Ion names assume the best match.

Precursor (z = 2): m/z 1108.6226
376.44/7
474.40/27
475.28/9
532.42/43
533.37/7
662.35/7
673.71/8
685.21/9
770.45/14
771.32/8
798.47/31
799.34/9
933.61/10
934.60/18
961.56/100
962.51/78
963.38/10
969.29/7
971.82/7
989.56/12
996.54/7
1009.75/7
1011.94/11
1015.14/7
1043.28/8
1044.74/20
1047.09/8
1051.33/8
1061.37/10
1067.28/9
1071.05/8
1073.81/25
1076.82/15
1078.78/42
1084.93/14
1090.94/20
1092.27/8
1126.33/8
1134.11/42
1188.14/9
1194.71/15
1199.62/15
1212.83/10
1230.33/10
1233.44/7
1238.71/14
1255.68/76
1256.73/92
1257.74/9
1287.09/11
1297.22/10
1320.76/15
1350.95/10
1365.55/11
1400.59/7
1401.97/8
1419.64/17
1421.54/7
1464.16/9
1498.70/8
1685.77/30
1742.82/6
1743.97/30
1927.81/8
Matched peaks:
376.44: y(1) +K[TMT6plex]
532.42: y(3) +GV
1255.68: y(10)
474.40: b(2) +[TMT6plex]-LM
798.47: b(5) +PNL
961.56: b(6) +Y
1498.70: b(11)
1238.71: y(10)-NH3
770.45: a(5)
933.61: a(6)
1256.73: a(9)
533.37: y(3) 13C
799.34: b(5) 13C
962.51: b(6) 13C
Peptide call: [TMT6plex]-LMPNLYPPETIADGVK[TMT6plex], high
Mods: a TMT 6/10/11-plex tag on the N-terminus and a TMT 6/10/11-plex tag on K16
Formula: C96[13C]8H168N20[15N]2O28S
Monoisotopic mass: 2215.2328 Da
Explained intensity: 45%
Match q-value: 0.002
From protein: Serine racemase (SRR, Q9GZT4)

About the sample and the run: Taxon: Homo sapiens. Recorded for this sample: fraction: 18. The enzyme used for digestion was trypsin. Fragmentation by CID; spectra measured on Orbitrap Fusion Lumos. Fragment tolerance: 0.5 m/z.